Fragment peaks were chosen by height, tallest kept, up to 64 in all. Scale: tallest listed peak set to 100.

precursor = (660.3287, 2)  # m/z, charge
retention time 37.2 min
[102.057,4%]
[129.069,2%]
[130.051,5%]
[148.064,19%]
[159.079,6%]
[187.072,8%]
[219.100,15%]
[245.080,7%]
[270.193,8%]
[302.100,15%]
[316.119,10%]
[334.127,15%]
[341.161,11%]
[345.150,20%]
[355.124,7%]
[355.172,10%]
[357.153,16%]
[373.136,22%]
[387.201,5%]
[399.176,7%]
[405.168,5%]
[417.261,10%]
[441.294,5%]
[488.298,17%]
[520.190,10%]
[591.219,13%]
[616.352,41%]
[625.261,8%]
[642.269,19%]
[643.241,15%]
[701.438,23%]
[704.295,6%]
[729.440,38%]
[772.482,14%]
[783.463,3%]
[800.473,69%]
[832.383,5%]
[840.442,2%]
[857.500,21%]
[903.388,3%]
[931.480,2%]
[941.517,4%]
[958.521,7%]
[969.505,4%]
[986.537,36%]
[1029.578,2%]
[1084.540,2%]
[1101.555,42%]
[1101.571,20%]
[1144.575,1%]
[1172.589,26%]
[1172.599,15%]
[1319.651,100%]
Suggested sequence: RLFAQLAGEDAE [confident]
PTMs: none
Calculated mass: 1318.6517 Da
Matched intensity: 65%
Protein match: Calpain-2 catalytic subunit (CAPN2, P17655)
Position in protein: 536-547
Protein's organism: Homo sapiens
Neutral mass: 1318.643 Da
Matched peaks: 1319.651 (p); 800.473 (b7); 616.352 (b5); 729.440 (b6); 986.537 (b9); 373.136 (int(AGED)); 857.500 (b8); 1101.571 (b10); 488.298 (b4); 302.100 (int(GED)); 219.100 (y2); 334.127 (y3); 1172.599 (b11); 772.482 (a7); 591.219 (y6); 520.190 (y5); 316.119 (y3-H2O); 417.261 (b3); 187.072 (int(GE)); 270.193 (b2); 832.383 (y8); 130.051 (y1-H2O); 969.505 (b9-NH3); 903.388 (y9); 783.463 (b7-NH3); 1084.540 (b10-NH3)

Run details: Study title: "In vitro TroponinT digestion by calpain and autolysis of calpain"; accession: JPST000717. The sample derives from Homo sapiens. Enzyme: trypsin. Mass spectrometer: TripleTOF 5600.